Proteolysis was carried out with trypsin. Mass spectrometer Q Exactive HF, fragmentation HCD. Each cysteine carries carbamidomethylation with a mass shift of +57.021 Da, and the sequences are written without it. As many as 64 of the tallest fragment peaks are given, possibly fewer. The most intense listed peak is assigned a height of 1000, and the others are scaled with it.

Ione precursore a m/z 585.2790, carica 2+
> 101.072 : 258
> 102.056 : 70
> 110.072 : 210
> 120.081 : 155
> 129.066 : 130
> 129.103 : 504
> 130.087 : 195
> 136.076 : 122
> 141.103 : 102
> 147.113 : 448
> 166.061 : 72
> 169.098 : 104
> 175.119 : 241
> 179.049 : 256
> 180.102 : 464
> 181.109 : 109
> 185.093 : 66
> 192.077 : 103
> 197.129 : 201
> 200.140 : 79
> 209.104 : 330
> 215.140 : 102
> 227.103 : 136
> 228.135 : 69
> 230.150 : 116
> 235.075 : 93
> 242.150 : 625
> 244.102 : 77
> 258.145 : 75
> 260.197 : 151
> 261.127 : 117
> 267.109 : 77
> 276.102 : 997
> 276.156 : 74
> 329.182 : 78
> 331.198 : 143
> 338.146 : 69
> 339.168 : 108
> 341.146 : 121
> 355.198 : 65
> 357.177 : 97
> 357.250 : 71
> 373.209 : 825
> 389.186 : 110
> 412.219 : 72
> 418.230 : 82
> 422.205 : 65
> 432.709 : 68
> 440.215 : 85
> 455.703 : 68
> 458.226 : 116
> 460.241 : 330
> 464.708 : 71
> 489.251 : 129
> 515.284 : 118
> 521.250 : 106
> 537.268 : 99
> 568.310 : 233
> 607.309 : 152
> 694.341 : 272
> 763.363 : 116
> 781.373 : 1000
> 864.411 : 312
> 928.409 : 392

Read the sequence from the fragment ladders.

The precursor ion at m/z 585.2790 carries charge 2+, so its neutral mass is 1168.543 Da.

y series, C-terminal residue first, counted from water plus a proton (19.018):
y1 147.113: +128.095 = K
y2 276.156: +129.043 = E
y3 373.209: +97.053 = P
y4 460.241: +87.032 = S
y5 607.309: +147.068 = F
y6 694.341: +87.032 = S
y7 781.373: +87.032 = S
y8 928.409: +147.036 = M(+15.99)
Delta (MH+ - last y): 241.14 = a gap consistent with L/I + Q

The b-ion series, read from the N-terminus, with a start of 1.007 (one proton):
b ion 129.066: +128.059 = a gap consistent with Q, or A + G
b ion 242.150: +113.084 = L/I
b ion 389.186: +147.036 = M(+15.99)

Partial sequence: (128.059 Da)LM[Oxidation]SSFSPEK. L is written for L/I.

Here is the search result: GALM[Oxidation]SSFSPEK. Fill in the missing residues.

- GA: calculated 128.059, observed 128.059
Calculated mass 1168.543 Da; observed 1168.543 Da.

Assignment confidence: confident, 99%
Explained peaks:
101.072: a(2)
102.056: imm. E
120.081: imm. F
129.066: b(2)
129.103: y(1)-18
130.087: y(1)-17
147.113: y(1)
185.093: int(SP)
227.103: int(PE)
235.075: int(M[Oxidation]S)
242.150: b(3)
258.145: y(2)-18
261.127: int(LM[Oxidation])
276.156: y(2)
355.198: y(3)-18
373.209: y(3)
389.186: b(4)
412.219: b(5)-64
432.709: y(8)-64^2
455.703: y(8)-18^2
460.241: y(4)
464.708: y(8)^2
489.251: y(9)-64^2
521.250: y(9)^2
607.309: y(5)
694.341: y(6)
763.363: y(7)-18
781.373: y(7)
864.411: y(8)-64
928.409: y(8)